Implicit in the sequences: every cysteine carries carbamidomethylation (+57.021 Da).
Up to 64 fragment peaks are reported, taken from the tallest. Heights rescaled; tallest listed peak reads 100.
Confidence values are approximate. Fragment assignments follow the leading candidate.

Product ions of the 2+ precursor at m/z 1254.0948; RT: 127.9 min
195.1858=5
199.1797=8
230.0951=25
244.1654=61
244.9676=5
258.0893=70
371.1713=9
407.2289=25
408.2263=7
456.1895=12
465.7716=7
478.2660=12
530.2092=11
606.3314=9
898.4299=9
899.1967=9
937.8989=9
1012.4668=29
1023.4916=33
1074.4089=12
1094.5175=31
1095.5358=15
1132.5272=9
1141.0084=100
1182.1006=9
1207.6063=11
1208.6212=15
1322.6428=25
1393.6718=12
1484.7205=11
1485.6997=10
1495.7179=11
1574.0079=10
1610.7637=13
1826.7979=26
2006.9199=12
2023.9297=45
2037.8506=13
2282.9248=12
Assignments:
244.1654,y2 +PK
407.2289,y3 +Y
478.2660,y4 +A
606.3314,y5 +Q
1023.4916,y9
1094.5175,y10 +A
1207.6063,y11 +L
1322.6428,y12 +D
1393.6718,y13 +A
2023.9297,y19
1012.4668,y19 2+
1141.0084,y21 2+ +PC
898.4299,b8
2006.9199,y19-NH3
199.1797,a2
230.0951,internal PC-CO
258.0893,internal PC
456.1895,internal PCPT
530.2092,internal PTSED
Candidates, best first: {"ILPCPTSEDTADLAGCSLQAYPK": "99%"}
PTMs: only the fixed ones
Elemental formula: C107H171N27O38S2
Intensity explained: 71%
From protein: Hemogen (HEMGN, Q9BXL5)
Location: 241-263
Taxon: Homo sapiens
Measured neutral mass: 2506.175 Da
Order taken from the database: P3-C4, P5-E8, D9-T10, G15-L18, P22-K23

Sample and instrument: The material is from Homo sapiens. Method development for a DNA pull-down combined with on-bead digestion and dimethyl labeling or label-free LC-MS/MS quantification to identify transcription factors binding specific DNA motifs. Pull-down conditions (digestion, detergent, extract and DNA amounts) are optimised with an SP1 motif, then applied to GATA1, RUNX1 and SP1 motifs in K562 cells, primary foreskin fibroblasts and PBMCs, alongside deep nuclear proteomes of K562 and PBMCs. Recorded for this sample: strain: K562; treatment: none (nuclear proteome); extract: nuclear extract, FASP digest; method: label-free, SAX fractionation; fraction: SAX pH 5. The digest was prepared with trypsin. Acquired with HCD fragmentation.